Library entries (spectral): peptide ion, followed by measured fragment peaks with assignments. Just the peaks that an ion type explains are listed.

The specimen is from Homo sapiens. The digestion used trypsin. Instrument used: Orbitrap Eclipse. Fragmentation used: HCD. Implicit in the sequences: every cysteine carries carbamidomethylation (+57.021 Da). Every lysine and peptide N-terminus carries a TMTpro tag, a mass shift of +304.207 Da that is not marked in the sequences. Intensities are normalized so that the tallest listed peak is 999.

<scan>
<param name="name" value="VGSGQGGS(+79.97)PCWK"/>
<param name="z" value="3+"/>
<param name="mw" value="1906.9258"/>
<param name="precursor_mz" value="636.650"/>
<x>159.091 230.095 258.090 305.214 310.690 376.288 404.282 447.744 451.320 461.304 482.255 510.766 548.336 605.357 705.420 733.415 790.436 797.428 847.457 894.480 916.478</x>
<ab>145 127 157 140 67 92 324 166 999 181 74 87 237 264 150 498 321 488 77 86 316</ab>
<ann>"W immonium" "int. PC-CO" "int. PC" "tag ion" "y(2)-NH3²⁺" "a(1)" "b(1)" "y(4)²⁺" "y(1)" "b(2)" "y(5)-H3PO4²⁺" "y(6)-H3PO4²⁺" "b(3)" "b(4)" "a(5)" "b(5)" "b(6)" "y(3)" "b(7)" "y(4)" "b(8)-H3PO4"</ann>
</scan>
Confidence: 99%

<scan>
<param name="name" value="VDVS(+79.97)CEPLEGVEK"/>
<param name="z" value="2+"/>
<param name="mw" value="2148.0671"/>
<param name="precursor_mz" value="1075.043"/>
<x>305.214 376.287 404.282 451.319 519.308 580.361 736.450 865.492 976.469</x>
<ab>536 207 371 999 734 503 297 154 311</ab>
<ann>"tag ion" "a(1)" "b(1)" "y(1)" "b(2)" "y(2)" "y(4)" "y(5)" "b(6)-H3PO4"</ann>
</scan>
Confidence: 99%

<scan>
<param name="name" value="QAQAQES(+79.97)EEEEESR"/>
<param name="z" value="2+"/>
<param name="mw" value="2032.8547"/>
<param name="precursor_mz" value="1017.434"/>
<x>158.092 175.118 262.150 305.213 391.192 405.276 433.272 504.309 520.234 604.372 631.265 632.367 649.276 703.403 778.318 831.462 889.348 907.360 960.503 968.442 976.380 1105.422 1233.480 1304.516 1432.575 1503.611</x>
<ab>75 185 414 80 183 155 470 216 197 69 67 295 204 162 147 147 66 105 72 999 172 138 78 205 79 195</ab>
<ann>"y(1)-NH3" "y(1)" "y(2)" "tag ion" "y(3)" "a(1)" "b(1)" "b(2)" "y(4)" "a(3)" "y(5)-H2O" "b(3)" "y(5)" "b(4)" "y(6)" "b(5)" "y(7)-H2O" "y(7)" "b(6)" "prec-H3PO4²⁺" "y(8)-H3PO4" "y(9)-H3PO4" "y(10)-H3PO4" "y(11)-H3PO4" "y(12)-H3PO4" "y(13)-H3PO4"</ann>
</scan>
Confidence: 99%